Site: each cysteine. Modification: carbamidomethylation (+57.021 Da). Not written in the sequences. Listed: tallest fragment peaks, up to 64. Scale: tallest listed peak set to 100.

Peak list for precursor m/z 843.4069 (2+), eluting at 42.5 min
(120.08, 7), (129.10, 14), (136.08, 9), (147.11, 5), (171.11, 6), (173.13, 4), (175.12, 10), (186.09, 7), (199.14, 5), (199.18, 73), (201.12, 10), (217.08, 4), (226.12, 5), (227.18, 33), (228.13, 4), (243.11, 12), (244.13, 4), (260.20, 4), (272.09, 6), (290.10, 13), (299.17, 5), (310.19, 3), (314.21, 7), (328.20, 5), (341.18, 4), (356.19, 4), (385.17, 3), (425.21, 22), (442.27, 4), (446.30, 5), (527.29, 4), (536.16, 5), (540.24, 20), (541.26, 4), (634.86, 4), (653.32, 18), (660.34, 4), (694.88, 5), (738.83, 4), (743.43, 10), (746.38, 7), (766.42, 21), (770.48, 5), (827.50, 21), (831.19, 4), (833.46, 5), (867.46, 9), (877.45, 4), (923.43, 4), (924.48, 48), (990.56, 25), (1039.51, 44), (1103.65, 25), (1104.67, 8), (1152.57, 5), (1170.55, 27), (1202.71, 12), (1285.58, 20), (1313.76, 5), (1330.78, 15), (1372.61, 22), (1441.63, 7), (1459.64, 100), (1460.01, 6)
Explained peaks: 136.08 is Y immonium; 173.13 is internal IS-CO; 175.12 is y1; 199.18 is a2; 201.12 is internal IS; 227.18 is b2; 272.09 is internal SSD-H2O; 290.10 is internal SSD; 314.21 is b3; 425.21 is y3; 540.24 is y4; 653.32 is y5; 766.42 is y6; 867.46 is y7; 924.48 is y8; 1039.51 is y9; 1170.55 is y10; 1285.58 is y11; 1372.61 is y12; 1441.63 is y13-H2O; 1459.64 is y13
Possible sequences:
1. LISSDMDGTLLDSYR (prob. 99%)
Modifications: none
Formula: C71H116N18O27S
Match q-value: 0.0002
Observed mass: 1684.799 Da
Likely co-fragmented peptide: GQGIQVIYGPQVSVIK, charge 2, m/z 843.49; its peaks: 147.11 is y1; 186.09 is b2; 243.11 is b3; 260.20 is y2; 356.19 is b4; 446.30 is y4; 770.48 is y7; 827.50 is y8; 990.56 is y9; 1103.65 is y10; 1202.71 is y11; 1330.78 is y12

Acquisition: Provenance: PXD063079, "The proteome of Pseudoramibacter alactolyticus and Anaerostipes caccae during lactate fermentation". The study covers Anaerostipes caccae and Pseudoramibacter alactolyticus. Protease for the digest: trypsin. How were the spectra acquired? On Q Exactive, using HCD.